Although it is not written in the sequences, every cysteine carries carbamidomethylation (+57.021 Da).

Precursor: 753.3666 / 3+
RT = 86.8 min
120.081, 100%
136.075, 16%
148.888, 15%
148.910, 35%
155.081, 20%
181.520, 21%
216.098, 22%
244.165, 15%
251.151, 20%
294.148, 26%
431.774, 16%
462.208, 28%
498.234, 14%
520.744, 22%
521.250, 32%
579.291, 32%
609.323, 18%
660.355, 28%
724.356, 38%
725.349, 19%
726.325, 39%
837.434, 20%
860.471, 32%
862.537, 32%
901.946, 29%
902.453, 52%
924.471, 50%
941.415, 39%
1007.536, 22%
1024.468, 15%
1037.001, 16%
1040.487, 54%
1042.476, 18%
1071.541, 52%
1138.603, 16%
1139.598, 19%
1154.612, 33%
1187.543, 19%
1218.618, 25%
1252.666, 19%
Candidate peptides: {"LHNDVM(ox)TNVFFSLDTTLM(ox)K": "99%"}
Modified residues: oxidation on M6 and oxidation on M18 | Calculated monoisotopic mass: 2257.0759 Da | Share of listed intensity explained: 63% | Backbone bonds with an ion: 11 of 18 | Organism: Toxoplasma gondii
Peak assignments:
294.148: y2 +M(ox)K
609.323: y5 +TTL
724.356: y6 +D
837.434: y7 +L
924.471: y8 +S
1071.541: y9 +F
1218.618: y10 +F
251.151: b2 +LH
579.291: b5 +NDV
726.325: b6 +M(ox)
941.415: b8 +TN
1040.487: b9 +V
520.744: b9(2+)
1187.543: b10 +F
660.355: y6-CH4SO
860.471: y8-CH4SO
1007.536: y9-CH4SO
1154.612: y10-CH4SO
462.208: b4-H2O
216.098: internal TN
120.081: F immonium

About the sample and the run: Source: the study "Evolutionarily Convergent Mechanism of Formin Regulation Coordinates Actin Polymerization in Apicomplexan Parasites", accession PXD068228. Sample: Toxoplasma gondii ME49. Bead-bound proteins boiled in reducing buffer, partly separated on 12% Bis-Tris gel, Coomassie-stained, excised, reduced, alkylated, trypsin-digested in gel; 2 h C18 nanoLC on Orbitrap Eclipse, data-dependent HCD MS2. Sample conditions: strain: ME49; extract: in-gel tryptic digest. Digestion enzyme: trypsin. Acquisition was done on Orbitrap Eclipse.